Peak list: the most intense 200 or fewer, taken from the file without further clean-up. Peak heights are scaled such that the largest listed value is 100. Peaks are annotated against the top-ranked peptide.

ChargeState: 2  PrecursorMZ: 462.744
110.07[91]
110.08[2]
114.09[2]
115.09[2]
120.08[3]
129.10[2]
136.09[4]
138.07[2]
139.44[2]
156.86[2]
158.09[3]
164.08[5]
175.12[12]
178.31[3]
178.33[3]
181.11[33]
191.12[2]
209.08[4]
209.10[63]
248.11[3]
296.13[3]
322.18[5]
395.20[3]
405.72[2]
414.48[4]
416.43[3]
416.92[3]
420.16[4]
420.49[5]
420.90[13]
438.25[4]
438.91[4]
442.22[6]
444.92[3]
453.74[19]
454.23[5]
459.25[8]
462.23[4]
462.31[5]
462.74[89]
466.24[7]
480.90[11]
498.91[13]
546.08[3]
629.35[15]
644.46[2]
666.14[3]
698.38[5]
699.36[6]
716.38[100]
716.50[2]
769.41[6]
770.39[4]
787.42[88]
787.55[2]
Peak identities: 175.12 is y1 +R | 322.18 is y2 +F | 459.25 is y3 +H | 629.35 is y5 +GI | 716.38 is y6 +S | 787.42 is y7 +A | 209.10 is b2 +HA | 296.13 is b3 +S | 466.24 is b5 +GI | 158.09 is y1-NH3 | 442.22 is y3-NH3 | 698.38 is y6-H2O | 699.36 is y6-NH3 | 769.41 is y7-H2O | 770.39 is y7-NH3 | 181.11 is a2 | 438.25 is a5 | 453.74 is p-H2O++ | 454.23 is p-NH3++ | 462.74 is p++ | 395.20 is int SGIH | 110.07 is H immonium | 120.08 is F immonium
Best match: HASGIHFR
Chance of being right: 99%
Modified residues: none
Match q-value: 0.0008
Order not shown by the fragments: G4-I5

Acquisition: Organisms in this study: Yarrowia lipolytica and Rhodotorula toruloides. Recorded for this sample: strain: IFO0880; material: cells; method: label-free data-dependent acquisition, Orbitrap Fusion Lumos. The peptides come from proteins digested with trypsin. For these spectra the fragmentation method was HCD.